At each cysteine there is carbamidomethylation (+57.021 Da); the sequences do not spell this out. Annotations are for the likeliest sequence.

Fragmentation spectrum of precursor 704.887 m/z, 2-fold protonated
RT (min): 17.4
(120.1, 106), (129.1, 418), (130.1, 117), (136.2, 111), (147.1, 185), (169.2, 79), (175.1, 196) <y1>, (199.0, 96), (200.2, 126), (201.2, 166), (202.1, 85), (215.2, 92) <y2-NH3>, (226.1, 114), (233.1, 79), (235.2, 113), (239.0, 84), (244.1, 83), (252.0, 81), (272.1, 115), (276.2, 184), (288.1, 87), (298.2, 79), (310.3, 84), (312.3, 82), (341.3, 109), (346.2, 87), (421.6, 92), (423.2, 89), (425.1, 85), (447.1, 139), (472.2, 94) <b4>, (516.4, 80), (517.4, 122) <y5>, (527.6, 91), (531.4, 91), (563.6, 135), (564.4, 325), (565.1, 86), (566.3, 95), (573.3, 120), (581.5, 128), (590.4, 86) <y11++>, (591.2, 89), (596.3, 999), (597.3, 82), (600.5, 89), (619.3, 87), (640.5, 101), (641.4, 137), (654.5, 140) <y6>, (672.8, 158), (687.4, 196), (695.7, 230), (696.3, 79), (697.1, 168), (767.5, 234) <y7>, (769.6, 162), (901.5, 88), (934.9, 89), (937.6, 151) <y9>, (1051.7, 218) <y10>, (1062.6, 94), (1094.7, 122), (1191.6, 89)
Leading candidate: NDKNGIIHATIGR - 99%
Mods: none
Monoisotopic mass: 1407.7583 Da
Intensity explained: 15%
Bonds covered: 7 of 12
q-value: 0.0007
Protein match: Large ribosomal subunit protein uL1 (rplA, P57149)
Position in protein: 165-177

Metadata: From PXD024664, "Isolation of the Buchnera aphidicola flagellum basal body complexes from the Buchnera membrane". Organism: Buchnera aphidicola str. APS (Acyrthosiphon pisum). Buchnera cells isolated from pea aphids, lysed (lysozyme, EDTA, Triton, DNase), pH 10, 5000g spins, 30,000g pellet in TET buffer; SDS-PAGE bands excised; C18 nanoLC-MS/MS on Orbitrap Fusion, HCD; SEQUEST/Proteome Discoverer. Experimental condition: strain: APS (symbiont of Acyrthosiphon pisum); material: Buchnera cells isolated from pea aphids; host: Acyrthosiphon pisum line LSR1, 4th instar. Peptides were produced with trypsin as the protease. Instrument for these spectra: Orbitrap Fusion. The fragment scans are low resolution (about ±0.5 m/z).